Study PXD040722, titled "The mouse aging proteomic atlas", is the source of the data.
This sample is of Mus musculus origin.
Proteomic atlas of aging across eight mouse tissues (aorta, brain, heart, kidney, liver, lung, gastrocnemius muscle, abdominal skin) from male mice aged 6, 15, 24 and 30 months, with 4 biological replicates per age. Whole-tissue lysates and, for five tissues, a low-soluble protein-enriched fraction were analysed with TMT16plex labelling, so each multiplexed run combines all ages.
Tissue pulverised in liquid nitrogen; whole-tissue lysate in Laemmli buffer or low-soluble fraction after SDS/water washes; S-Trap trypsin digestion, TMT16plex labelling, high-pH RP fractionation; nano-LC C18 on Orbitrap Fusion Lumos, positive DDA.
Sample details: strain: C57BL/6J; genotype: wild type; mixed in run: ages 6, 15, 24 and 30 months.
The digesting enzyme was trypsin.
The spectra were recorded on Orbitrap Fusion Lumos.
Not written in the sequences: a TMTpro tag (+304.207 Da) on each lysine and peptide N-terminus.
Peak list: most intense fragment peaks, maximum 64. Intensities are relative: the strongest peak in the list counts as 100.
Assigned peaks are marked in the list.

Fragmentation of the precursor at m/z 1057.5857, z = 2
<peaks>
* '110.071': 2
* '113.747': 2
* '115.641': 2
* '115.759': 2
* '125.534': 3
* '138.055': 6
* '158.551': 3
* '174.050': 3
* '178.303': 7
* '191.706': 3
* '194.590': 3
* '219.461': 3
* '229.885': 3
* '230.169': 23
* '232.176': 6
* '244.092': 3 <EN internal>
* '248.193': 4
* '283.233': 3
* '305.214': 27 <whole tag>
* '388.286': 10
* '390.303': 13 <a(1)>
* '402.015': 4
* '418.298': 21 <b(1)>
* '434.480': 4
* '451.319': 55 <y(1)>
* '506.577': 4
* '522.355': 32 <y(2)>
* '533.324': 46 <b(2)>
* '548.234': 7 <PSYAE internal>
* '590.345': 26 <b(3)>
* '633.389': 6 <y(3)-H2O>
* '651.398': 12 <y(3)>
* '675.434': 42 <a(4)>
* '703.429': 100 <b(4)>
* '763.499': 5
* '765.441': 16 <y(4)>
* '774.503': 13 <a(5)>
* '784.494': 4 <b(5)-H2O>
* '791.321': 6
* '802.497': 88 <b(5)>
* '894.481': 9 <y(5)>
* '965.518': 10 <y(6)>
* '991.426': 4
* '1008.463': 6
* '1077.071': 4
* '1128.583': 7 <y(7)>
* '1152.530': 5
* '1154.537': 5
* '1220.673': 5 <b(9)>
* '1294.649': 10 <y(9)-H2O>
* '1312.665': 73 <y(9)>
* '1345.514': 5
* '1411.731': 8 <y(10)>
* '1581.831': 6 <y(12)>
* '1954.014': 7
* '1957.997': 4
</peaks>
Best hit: LDGLVPSYAENEAK - 99%
PTMs: only the fixed ones | Formula: C82[13C]14H154N18[15N]4O30 | Matched intensity: 81% | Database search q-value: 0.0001 | Taxon: Mus musculus